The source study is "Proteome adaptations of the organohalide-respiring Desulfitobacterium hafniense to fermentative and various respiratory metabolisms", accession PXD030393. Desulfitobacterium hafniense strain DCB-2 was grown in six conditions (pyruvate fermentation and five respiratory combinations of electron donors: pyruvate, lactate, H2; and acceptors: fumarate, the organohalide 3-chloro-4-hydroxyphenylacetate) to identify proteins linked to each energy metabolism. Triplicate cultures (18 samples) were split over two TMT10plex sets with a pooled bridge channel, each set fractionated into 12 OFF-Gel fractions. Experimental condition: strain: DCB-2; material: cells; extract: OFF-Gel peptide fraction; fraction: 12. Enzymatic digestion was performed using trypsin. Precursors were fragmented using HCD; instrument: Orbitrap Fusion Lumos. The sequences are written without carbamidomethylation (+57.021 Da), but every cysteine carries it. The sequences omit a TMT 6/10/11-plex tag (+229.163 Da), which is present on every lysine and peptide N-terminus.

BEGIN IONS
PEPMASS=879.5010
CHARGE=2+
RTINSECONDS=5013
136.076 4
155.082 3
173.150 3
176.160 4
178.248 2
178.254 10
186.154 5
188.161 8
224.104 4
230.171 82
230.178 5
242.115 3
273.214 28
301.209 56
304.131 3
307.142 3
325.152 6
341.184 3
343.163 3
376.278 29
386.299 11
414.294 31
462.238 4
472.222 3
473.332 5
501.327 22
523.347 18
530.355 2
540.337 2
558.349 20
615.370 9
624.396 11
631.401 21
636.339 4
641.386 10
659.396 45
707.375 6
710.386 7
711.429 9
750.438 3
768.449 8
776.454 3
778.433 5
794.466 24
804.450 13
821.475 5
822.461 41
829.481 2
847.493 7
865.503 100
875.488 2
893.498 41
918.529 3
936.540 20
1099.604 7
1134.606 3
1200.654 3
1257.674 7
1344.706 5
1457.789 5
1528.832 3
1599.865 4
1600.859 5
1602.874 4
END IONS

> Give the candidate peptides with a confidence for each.
- ALSGTYAPGSTFK (prob. 99%)

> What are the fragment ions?
ion	m/z
immonium Y	136.076
internal-PG	155.082
internal-PGS-18	224.104
cleaved tag	230.171
internal-PGS	242.115
a1	273.214
b1	301.209
internal-PGST	343.163
y1	376.278
a2	386.299
b2	414.294
a3	473.332
b3	501.327
y2	523.347
a4	530.355
b4-18	540.337
b4	558.349
y3	624.396
a5	631.401
b5-18	641.386
b5	659.396
y4	711.429
y5-18	750.438
y5	768.449
a6	794.466
b6-18	804.450
b6	822.461
y6-18	847.493
y6	865.503
b7-18	875.488
b7	893.498
y7-18	918.529
y7	936.540
y8	1099.604
b10	1134.606
y9	1200.654
y10	1257.674
y11	1344.706
y12	1457.789

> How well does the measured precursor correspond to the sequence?
Referenced to the computed m/z of 879.4955, the error is +6.2 ppm.

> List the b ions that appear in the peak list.
b1, b2, b3, b4, b5, b6, b7 and b10.

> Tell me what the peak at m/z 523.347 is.
The ion y2 accounts for m/z 523.347: the last 2 residues (FK), charge 1+.

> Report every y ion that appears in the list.
y1, y2, y3, y4, y5, y6, y7, y8, y9, y10, y11 and y12.